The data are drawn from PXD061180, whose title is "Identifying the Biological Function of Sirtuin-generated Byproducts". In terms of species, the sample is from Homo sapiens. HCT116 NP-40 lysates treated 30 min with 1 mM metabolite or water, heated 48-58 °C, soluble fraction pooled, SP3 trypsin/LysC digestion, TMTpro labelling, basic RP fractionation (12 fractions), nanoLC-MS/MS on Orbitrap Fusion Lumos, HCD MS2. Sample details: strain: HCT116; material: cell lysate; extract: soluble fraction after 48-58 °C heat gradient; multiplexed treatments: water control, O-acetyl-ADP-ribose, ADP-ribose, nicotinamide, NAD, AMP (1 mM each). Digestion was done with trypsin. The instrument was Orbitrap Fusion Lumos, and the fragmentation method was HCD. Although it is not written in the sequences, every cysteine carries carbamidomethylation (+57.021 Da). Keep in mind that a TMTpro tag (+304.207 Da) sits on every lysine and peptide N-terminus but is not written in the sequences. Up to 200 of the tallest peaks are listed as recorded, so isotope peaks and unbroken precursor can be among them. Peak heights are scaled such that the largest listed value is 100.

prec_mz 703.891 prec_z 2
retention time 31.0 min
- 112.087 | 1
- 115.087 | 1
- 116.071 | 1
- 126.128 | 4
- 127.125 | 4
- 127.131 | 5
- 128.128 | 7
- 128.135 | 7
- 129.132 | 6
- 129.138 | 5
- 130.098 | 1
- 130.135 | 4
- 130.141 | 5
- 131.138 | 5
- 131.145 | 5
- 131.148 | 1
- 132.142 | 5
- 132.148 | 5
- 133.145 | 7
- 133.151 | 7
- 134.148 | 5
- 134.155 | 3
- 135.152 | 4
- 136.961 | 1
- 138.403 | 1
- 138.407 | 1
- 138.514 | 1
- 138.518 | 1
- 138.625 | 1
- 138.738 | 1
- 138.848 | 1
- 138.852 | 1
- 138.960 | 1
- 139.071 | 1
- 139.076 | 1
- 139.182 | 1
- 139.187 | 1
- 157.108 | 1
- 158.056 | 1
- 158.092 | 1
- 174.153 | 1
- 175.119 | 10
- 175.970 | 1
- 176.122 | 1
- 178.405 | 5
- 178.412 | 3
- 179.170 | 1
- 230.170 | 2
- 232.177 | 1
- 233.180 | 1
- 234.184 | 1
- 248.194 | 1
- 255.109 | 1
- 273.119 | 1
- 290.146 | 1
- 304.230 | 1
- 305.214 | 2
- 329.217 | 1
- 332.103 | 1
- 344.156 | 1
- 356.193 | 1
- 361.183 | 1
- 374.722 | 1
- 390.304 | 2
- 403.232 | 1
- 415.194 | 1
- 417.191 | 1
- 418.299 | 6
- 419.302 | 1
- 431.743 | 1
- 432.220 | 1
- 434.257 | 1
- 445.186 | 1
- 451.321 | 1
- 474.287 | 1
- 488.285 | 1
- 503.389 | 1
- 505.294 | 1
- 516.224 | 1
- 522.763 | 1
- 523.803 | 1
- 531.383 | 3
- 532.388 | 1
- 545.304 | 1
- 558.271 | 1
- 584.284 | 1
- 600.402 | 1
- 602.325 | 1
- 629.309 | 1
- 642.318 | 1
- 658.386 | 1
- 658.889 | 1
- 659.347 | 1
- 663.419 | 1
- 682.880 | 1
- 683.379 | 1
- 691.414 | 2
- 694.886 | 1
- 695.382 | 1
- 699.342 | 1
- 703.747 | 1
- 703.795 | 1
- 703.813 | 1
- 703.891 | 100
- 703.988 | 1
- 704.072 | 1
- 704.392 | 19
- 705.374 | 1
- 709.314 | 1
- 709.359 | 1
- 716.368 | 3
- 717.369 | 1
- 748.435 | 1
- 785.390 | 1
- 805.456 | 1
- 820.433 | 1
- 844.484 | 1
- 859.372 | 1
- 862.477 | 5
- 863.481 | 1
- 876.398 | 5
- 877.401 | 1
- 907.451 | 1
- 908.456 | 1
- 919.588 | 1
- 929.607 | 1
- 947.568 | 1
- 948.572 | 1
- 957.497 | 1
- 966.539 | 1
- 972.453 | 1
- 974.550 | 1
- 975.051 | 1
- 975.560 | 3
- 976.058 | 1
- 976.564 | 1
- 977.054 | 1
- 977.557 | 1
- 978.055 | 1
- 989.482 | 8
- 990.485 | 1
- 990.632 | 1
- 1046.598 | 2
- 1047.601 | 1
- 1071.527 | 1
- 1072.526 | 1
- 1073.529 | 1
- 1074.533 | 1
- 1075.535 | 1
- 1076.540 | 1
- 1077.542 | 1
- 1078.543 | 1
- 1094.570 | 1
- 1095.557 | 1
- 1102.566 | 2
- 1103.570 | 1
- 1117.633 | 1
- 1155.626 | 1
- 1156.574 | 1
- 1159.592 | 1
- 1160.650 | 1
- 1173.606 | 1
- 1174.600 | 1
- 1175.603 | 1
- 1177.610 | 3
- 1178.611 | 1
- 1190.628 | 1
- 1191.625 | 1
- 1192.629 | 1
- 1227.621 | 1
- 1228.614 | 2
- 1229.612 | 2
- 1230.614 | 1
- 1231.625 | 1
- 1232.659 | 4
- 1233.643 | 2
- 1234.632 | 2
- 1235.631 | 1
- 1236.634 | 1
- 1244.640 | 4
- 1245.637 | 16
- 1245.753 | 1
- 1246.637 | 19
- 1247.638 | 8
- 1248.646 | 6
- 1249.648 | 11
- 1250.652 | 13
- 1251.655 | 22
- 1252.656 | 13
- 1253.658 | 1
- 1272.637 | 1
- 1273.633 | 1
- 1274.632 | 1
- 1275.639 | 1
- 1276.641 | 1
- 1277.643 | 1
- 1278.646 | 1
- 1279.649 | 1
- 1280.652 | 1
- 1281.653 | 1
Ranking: {"LLCGGGIAADR": "99%"}
Formula: C53[13C]7H104N16[15N]2O18S; Calculated mass: 1405.7672 Da; Bond coverage: 10 of 10; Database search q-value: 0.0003; Protein's organism: Homo sapiens; Precursor neutral mass: 1405.767 Da
Peak identities: 112.087 [imm R-NH3], 126.128 [tag reporter], 127.125 [tag reporter], 127.131 [tag reporter], 128.128 [tag reporter], 128.135 [tag reporter], 129.132 [tag reporter], 129.138 [tag reporter], 130.135 [tag reporter], 130.141 [tag reporter], 131.138 [tag reporter], 131.145 [tag reporter], 131.148 [tag reporter], 132.142 [tag reporter], 132.148 [tag reporter], 133.145 [tag reporter], 133.151 [tag reporter], 134.148 [tag reporter], 134.155 [tag reporter], 135.152 [tag reporter], 157.108 [y1-H2O], 158.092 [y1-NH3], 175.119 [y1], 176.122 [y1 13C], 273.119 [y2-NH3], 290.146 [y2], 305.214 [cleaved tag], 332.103 [internal CGGG], 344.156 [y3-NH3], 361.183 [y3], 390.304 [a1], 415.194 [y4-NH3], 418.299 [b1], 419.302 [b1 13C], 432.220 [y4], 503.389 [a2], 531.383 [b2], 532.388 [b2 13C], 545.304 [y5], 602.325 [y6], 642.318 [y7-NH3], 659.347 [y7], 663.419 [a3], 691.414 [b3], 694.886 [parent-H2O²⁺], 695.382 [parent-H2O²⁺ 13C], 699.342 [y8-NH3], 703.891 [parent²⁺], 704.392 [parent²⁺ 13C], 716.368 [y8], 717.369 [y8 13C], 748.435 [b4], 805.456 [b5], 859.372 [y9-NH3], 862.477 [b6], 863.481 [b6 13C], 876.398 [y9], 877.401 [y9 13C], 947.568 [a7], 948.572 [a7 13C], 972.453 [y10-NH3], 975.560 [b7], 976.564 [b7 13C], 989.482 [y10], 990.485 [y10 13C], 1046.598 [b8], 1047.601 [b8 13C], 1117.633 [b9], 1232.659 [b10]